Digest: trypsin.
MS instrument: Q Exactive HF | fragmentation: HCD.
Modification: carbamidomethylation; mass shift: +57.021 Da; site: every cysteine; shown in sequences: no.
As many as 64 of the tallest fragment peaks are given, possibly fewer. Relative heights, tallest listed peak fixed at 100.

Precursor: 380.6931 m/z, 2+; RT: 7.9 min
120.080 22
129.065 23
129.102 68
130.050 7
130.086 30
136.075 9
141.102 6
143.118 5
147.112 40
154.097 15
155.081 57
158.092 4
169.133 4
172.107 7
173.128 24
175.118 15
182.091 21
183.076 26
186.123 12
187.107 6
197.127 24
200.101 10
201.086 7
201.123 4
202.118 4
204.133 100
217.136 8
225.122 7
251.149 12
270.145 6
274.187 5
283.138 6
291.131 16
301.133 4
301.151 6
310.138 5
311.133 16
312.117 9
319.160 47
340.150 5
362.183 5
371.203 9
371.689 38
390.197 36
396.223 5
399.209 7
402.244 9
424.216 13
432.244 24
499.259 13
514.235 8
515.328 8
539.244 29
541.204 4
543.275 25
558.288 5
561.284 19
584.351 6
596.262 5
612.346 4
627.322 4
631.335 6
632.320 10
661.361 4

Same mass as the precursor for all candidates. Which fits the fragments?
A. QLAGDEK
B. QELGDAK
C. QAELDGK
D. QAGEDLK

Option C. Totals of matched b and y ions: 2 for A, 3 for B, 7 for C and 4 for D.

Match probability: 99%
Identified fragments: 147.112 = y1, 204.133 = y2, 319.160 = y3, 432.244 = y4, 561.284 = y5, 632.320 = y6, 200.101 = b2, 129.102 = y1-H2O, 130.086 = y1-NH3, 186.123 = y2-H2O, 187.107 = y2-NH3, 543.275 = y5-H2O, 182.091 = b2-H2O, 183.076 = b2-NH3, 311.133 = b3-H2O, 312.117 = b3-NH3, 424.216 = b4-H2O, 539.244 = b5-H2O, 596.262 = b6-H2O, 172.107 = a2, 301.151 = a3, 371.689 = p-H2O²⁺, 201.086 = internal AE